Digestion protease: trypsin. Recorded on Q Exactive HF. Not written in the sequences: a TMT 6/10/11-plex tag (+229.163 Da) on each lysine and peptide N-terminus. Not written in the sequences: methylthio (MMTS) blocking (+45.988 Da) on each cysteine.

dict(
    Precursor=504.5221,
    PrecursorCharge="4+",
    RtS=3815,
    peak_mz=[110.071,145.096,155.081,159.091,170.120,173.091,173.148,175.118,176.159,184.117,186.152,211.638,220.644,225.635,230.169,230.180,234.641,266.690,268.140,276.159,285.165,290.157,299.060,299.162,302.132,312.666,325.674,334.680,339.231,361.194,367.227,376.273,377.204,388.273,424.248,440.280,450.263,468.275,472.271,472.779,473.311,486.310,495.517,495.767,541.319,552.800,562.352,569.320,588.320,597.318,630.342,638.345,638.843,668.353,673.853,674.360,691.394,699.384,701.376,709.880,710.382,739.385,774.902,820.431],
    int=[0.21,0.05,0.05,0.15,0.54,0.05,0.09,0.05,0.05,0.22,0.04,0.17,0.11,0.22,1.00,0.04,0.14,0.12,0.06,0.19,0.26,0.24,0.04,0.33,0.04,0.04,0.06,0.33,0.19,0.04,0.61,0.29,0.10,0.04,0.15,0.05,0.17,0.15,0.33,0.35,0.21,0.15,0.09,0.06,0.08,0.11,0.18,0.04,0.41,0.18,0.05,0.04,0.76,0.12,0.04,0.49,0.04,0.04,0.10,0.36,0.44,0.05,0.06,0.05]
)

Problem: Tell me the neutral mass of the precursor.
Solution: (m/z − 1.00728) × 4 = 2014.059 Da.

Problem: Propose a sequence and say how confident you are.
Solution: HTEAATAQREEWK
Probability: 99%
Close rivals: nothing close

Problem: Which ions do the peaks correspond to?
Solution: 376.273 = y1 +K, 562.352 = y2 +W, 691.394 = y3 +E, 820.431 = y4 +E, 552.800 = y6^2 +QR, 588.320 = y7^2 +A, 638.843 = y8^2 +T, 674.360 = y9^2 +A, 709.880 = y10^2 +A, 367.227 = b1 +H, 184.117 = b1^2, 468.275 = b2 +T, 234.641 = b2^2, 597.318 = b3 +E, 299.162 = b3^2, 668.353 = b4 +A, 334.680 = b4^2, 739.385 = b5 +A, 450.263 = b2-H2O, 225.635 = b2-H2O^2, 290.157 = b3-H2O^2, 325.674 = b4-H2O^2, 361.194 = b5-H2O^2, 339.231 = a1, 440.280 = a2, 569.320 = a3, 145.096 = internal AT-CO, 155.081 = internal AT-H2O, 173.091 = internal AT, 285.165 = internal QR, 302.132 = internal TEA, 110.071 = imm. H, 159.091 = imm. W, 230.169 = intact tag, 710.382 = y10^2 iso1

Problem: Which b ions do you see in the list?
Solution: b1, b2, b3, b4 and b5.

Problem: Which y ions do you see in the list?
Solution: y1, y2, y3, y4, y6, y7, y8, y9 and y10.

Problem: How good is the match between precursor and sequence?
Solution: The calculated m/z equals 504.5232; accordingly, the error equals -2.2 ppm.

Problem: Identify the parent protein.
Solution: Heterogeneous nuclear ribonucleoprotein D0 (Hnrnpd, Q9JJ54, Rattus norvegicus), residues 84 to 96.